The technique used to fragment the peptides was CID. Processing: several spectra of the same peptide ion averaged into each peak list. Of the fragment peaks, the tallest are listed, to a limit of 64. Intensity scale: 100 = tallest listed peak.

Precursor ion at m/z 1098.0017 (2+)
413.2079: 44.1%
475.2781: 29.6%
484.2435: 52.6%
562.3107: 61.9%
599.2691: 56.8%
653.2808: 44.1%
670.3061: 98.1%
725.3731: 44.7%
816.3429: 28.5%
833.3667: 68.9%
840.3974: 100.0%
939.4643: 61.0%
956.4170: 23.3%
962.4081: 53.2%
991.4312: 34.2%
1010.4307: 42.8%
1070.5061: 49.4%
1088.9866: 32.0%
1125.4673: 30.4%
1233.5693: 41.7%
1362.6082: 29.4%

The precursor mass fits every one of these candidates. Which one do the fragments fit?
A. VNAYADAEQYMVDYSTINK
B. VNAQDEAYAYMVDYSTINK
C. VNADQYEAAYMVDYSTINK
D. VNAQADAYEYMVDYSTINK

D, i.e. VNAQADAYEYMVDYSTINK. For the b and y ions, the match counts are 10 for A, 11 for B, 10 for C and 16 for D.

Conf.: near certain, 99%
Ion assignments:
- 475.2781: y4
- 562.3107: y5 +S
- 725.3731: y6 +Y
- 840.3974: y7 +D
- 939.4643: y8 +V
- 1070.5061: y9 +M
- 1233.5693: y10 +Y
- 1362.6082: y11 +E
- 991.4312: y17++
- 413.2079: b4
- 484.2435: b5 +A
- 599.2691: b6 +D
- 670.3061: b7 +A
- 833.3667: b8 +Y
- 962.4081: b9 +E
- 1125.4673: b10 +Y
- 653.2808: b7-NH3
- 816.3429: b8-NH3
- 1088.9866: parent-H2O++